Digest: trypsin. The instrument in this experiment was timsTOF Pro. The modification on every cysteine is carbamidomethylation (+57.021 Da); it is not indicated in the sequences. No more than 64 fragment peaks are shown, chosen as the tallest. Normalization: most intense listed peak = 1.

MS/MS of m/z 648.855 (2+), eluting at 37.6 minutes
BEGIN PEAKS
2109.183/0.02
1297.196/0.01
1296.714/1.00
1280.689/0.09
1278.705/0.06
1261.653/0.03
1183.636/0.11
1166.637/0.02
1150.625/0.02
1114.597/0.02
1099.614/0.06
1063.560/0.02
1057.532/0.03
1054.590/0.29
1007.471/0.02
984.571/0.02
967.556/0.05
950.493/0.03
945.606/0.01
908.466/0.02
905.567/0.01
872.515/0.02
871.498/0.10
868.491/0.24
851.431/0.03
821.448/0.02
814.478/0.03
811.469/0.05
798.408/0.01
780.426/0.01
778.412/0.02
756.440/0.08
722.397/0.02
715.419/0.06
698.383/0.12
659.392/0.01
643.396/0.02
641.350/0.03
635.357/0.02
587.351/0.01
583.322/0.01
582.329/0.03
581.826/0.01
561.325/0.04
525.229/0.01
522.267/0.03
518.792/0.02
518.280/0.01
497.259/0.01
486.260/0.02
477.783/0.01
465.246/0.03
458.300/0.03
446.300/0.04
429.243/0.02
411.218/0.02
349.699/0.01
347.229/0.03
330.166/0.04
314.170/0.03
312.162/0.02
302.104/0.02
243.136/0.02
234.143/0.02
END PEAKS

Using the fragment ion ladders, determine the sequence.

The precursor at m/z 648.855, charge 2+, has a neutral mass of 1295.695 Da.

y series, C-terminal end first, starting from the mass of water plus a proton (19.018):
y2 234.143: +215.125 = a gap, perhaps K + S
y3 347.229: +113.086 = L/I
y4 446.300: +99.071 = V
y5 561.325: +115.025 = D
y6 698.383: +137.058 = H
y7 811.469: +113.086 = L/I
y8 868.491: +57.022 = G
y9 967.556: +99.065 = V
y10 1054.590: +87.034 = S
y11 1183.636: +129.046 = E
Between the last y ion and the whole peptide (MH+): 113.07 = L/I

The b-ion series, read from the N-terminus, with a start of 1.007 (one proton):
b2 243.136: +242.129 = a gap, perhaps E + L/I, or K + N
b3 330.166: +87.030 = S
b 486.260: +156.094 = a gap, perhaps R, or G + V
b 851.431: +365.171 = a gap (residues unknown)
b 950.493: +99.062 = V
b 1063.560: +113.067 = L/I
The whole peptide (MH+ - H2O) lies 215.13 above the last b ion, matching a gap, perhaps K + S

So far the sequence reads LESVGLHDVL<215.125>, with masses in place of the unread parts. Any L could be I.

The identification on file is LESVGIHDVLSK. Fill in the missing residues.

215.125 = SK (calculated 215.127)
Total: 1295.709 Da calculated, 1295.695 Da from the precursor.

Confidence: highly likely
Assigned peaks:
y2	234.143
b2	243.136
b3	330.166
y3	347.229
y6²⁺	349.699
b4-H2O	411.218
y4	446.300
int. IHDV	465.246
b5	486.260
y10-H2O²⁺	518.792
y5	561.325
y11-H2O²⁺	583.322
y6	698.383
y7	811.469
b8	851.431
y8	868.491
b9	950.493
y9	967.556
y10	1054.590
b10	1063.560
b11	1150.625
y11	1183.636
precursor	1296.714